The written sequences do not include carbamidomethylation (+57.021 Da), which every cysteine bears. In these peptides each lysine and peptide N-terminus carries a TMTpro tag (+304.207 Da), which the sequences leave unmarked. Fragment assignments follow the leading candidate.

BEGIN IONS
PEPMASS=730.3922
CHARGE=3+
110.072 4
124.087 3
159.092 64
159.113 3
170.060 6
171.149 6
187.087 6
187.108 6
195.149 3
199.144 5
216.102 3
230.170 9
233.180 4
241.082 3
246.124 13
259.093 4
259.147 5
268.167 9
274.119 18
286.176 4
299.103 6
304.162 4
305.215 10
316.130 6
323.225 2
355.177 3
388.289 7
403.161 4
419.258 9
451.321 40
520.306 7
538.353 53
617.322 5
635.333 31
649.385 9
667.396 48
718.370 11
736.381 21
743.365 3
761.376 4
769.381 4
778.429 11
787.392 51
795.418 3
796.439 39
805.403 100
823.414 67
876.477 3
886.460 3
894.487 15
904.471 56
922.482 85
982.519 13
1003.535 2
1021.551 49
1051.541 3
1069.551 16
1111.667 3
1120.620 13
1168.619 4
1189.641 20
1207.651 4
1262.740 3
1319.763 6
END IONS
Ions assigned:
m/z 451.32: y1 +K
m/z 538.35: y2 +S
m/z 667.40: y3 +E
m/z 796.44: y4 +E
m/z 982.52: y5 +W
m/z 1069.55: y6 +S
m/z 1168.62: y7 +V
m/z 419.26: b1 +N
m/z 520.31: b2 +T
m/z 635.33: b3 +D
m/z 736.38: b4 +T
m/z 823.41: b5 +S
m/z 922.48: b6 +V
m/z 1021.55: b7 +V
m/z 1120.62: b8 +V
m/z 1207.65: b9 +S
m/z 649.39: y3-H2O
m/z 778.43: y4-H2O
m/z 1051.54: y6-H2O
m/z 617.32: b3-H2O
m/z 718.37: b4-H2O
m/z 805.40: b5-H2O
m/z 904.47: b6-H2O
m/z 1003.54: b7-H2O
m/z 1189.64: b9-H2O
m/z 795.42: a5
m/z 894.49: a6
m/z 159.11: internal-SV-CO
m/z 171.15: internal-VV-CO
m/z 187.11: internal-SV
m/z 199.14: internal-VV
m/z 241.08: internal-EE-H2O
m/z 246.12: internal-SW-CO
m/z 259.09: internal-EE
m/z 268.17: internal-SVV-H2O
m/z 274.12: internal-SW
m/z 286.18: internal-SVV
m/z 316.13: internal-WE
m/z 403.16: internal-SWE
m/z 159.09: immonium W
m/z 305.22: whole tag
Proposed peptide: NTDTSVVVSWEESK
Estimated probability: 99%
Mods: only the fixed ones
Mass error: +1.8 ppm
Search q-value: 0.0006
Source protein: Myomesin-1 (MYOM1, P52179)
Position in protein: 750-763

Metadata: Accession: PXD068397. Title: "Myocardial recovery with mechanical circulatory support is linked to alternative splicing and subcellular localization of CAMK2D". The sample material stems from Homo sapiens. Protein digestion was performed with trypsin. Mass spectrometer: Q Exactive HF-X. Peaks come from MaxQuant's processed lists, in which most multiply charged fragments are given as 1+.